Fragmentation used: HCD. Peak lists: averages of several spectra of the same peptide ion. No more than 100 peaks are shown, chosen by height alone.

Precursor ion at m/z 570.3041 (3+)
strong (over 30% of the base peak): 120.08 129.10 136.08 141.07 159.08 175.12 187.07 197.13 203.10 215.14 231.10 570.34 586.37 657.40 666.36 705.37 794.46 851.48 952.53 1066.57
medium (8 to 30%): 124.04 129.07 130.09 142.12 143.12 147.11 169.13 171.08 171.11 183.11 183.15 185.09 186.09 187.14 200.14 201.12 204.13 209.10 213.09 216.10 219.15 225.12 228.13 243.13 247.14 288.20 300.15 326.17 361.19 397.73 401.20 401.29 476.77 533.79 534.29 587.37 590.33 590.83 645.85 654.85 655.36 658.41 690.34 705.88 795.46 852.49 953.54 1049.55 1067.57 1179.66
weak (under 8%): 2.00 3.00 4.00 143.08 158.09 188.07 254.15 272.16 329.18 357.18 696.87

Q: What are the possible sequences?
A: GEITEINTGHAGQLLR
Reliability: 0.99

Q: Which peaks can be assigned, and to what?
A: internal-AG (129.07); y1-NH3 (158.09); a2 (159.08); y1 (175.12); internal-GQ (186.09); b2 (187.07); internal-IT-CO (187.14); b2 isotope (188.07); internal-IT-H2O (197.13); internal-IN-CO (200.14); internal-TE-CO (203.10); internal-HA (209.10); internal-TE-H2O (213.09); internal-IT (215.14); internal-NT (216.10); internal-EI-H2O (225.12); internal-IN (228.13); internal-TE (231.10); internal-EI (243.13); a3 (272.16); y2 (288.20); b3 (300.15); internal-INT (329.18); internal-EIN (357.18); y7++ (397.73); b4 (401.20); y3 (401.29); y9++ (476.77); y10++ (533.79); y10++ isotope (534.29); y5 (586.37); y5 isotope (587.37); y11++ (590.33); y11++ isotope (590.83); y12-H2O++ (645.85); y12++ (654.85); y12++ isotope (655.36); y6 (657.40); y6 isotope (658.41); y13-NH3++ (696.87); y13++ (705.37); y13++ isotope (705.88); y7 (794.46); y7 isotope (795.46); y8 (851.48); y8 isotope (852.49); y9 (952.53); y9 isotope (953.54); y10-NH3 (1049.55); y10 (1066.57); y10 isotope (1067.57); y11 (1179.66)

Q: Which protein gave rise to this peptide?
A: Intermembrane phospholipid transporter YhdP (yhdP, P46474), residues 1112 to 1127.

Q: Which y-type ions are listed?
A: y1, y2, y3, y5, y6, y7, y8, y9, y10, y11, y12 and y13.

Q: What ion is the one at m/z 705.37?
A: m/z: 705.37 | Ion: y13++ | Description: the last 13 residues (TEINTGHAGQLLR), charge 2+